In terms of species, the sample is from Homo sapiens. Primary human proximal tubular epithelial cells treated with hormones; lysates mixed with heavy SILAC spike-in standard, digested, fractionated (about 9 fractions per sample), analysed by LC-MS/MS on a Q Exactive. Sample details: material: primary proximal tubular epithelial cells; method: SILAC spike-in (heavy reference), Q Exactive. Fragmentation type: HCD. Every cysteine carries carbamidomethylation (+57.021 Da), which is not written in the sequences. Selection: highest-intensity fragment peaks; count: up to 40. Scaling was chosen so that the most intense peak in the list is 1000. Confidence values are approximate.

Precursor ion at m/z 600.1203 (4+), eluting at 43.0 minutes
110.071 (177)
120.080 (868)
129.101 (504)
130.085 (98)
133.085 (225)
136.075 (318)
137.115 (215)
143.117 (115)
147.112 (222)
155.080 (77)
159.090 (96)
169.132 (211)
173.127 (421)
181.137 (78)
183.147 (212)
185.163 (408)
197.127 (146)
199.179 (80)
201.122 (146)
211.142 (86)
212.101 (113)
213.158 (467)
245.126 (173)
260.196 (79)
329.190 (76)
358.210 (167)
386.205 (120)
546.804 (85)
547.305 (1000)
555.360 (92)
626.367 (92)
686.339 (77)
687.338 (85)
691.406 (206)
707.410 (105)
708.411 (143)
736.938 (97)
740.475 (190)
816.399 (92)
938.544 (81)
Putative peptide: VLIPVKQFPKFNFVGKLLGPR, probability 90%
Modified residues: none
Molecular formula: C118H189N29O24
Precursor error: +2.5 ppm
Organism: Homo sapiens
Annotation:
110.071 (177) (?)
120.080 (868) (F immonium)
129.101 (504) (?)
130.085 (98) (?)
133.085 (225) (?)
136.075 (318) (?)
137.115 (215) (?)
143.117 (115) (?)
147.112 (222) (?)
155.080 (77) (?)
159.090 (96) (?)
169.132 (211) (?)
173.127 (421) (?)
181.137 (78) (?)
183.147 (212) (?)
185.163 (408) (a2)
197.127 (146) (?)
199.179 (80) (?)
201.122 (146) (?)
211.142 (86) (?)
212.101 (113) (?)
213.158 (467) (b2)
245.126 (173) (?)
260.196 (79) (?)
329.190 (76) (y3)
358.210 (167) (?)
386.205 (120) (?)
546.804 (85) (?)
547.305 (1000) (?)
555.360 (92) (y5)
626.367 (92) (?)
686.339 (77) (?)
687.338 (85) (?)
691.406 (206) (y18^3)
707.410 (105) (?)
708.411 (143) (?)
736.938 (97) (y13^2)
740.475 (190) (y7)
816.399 (92) (?)
938.544 (81) (y16^2)